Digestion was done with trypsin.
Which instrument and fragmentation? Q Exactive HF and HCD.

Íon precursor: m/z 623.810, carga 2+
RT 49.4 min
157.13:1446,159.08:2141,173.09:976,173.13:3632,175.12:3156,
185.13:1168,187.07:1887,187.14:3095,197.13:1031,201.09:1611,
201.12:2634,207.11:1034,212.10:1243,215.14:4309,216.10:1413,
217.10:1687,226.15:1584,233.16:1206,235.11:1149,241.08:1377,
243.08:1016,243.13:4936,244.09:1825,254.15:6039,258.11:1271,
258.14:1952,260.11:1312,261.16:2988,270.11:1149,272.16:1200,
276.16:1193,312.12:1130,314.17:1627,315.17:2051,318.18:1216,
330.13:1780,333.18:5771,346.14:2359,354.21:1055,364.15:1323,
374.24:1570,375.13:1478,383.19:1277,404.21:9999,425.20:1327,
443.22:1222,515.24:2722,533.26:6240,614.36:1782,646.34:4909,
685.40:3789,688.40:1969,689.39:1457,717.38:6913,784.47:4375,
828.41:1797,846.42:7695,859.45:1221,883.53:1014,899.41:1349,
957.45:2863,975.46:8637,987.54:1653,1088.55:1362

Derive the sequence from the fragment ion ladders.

Neutral precursor mass: 1245.605 Da, from m/z 623.810 at charge 2+.

In the y series, reading runs from the C-terminus and begins at water plus a proton (19.018):
y2 276.16: +257.14 = a gap, perhaps E + K, or R + T
y3 333.18: +57.02 = G
y4 404.21: +71.03 = A
y5 533.26: +129.05 = E
y6 646.34: +113.08 = L/I
y7 717.38: +71.04 = A
y8 846.42: +129.04 = E
y9 975.46: +129.04 = E
y10 1088.55: +113.09 = L/I
Gap between the last y ion and the whole peptide (MH+): 158.06 = a gap, perhaps A + S, or G + T

The b ions, taken from the N-terminus, build up from a proton (1.007):
b2 159.08: +158.07 = a gap, perhaps A + S, or G + T
b3 272.16: +113.08 = L/I

Together the steps give [gap 158.07]LEEALEAG[gap 257.14], with each open stretch written as its mass. Each L may be isoleucine.

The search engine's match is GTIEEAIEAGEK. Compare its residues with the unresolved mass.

The gap of 158.07 is GT, calculated 158.069.
The gap of 257.14 is EK, calculated 257.138.
Total: 1245.609 Da calculated, 1245.605 Da from the precursor.

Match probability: 99%
Explained peaks: 157.13 is int AI-CO, 159.08 is b2, 173.09 is int EA-CO, 185.13 is int AI, 187.07 is int GE, 187.14 is int TI-CO, 197.13 is int TI-H2O, 201.09 is int EA, 215.14 is int TI, 243.13 is int IE, 254.15 is b3-H2O, 258.11 is int EAG, 258.14 is y2-H2O, 272.16 is b3, 276.16 is y2, 312.12 is int EEA-H2O, 314.17 is int EAI, 315.17 is y3-H2O, 330.13 is int EEA, 333.18 is y3, 383.19 is b4-H2O, 404.21 is y4, 443.22 is int IEEA, 515.24 is y5-H2O, 533.26 is y5, 646.34 is y6, 717.38 is y7, 828.41 is y8-H2O, 846.42 is y8, 957.45 is y9-H2O, 975.46 is y9, 1088.55 is y10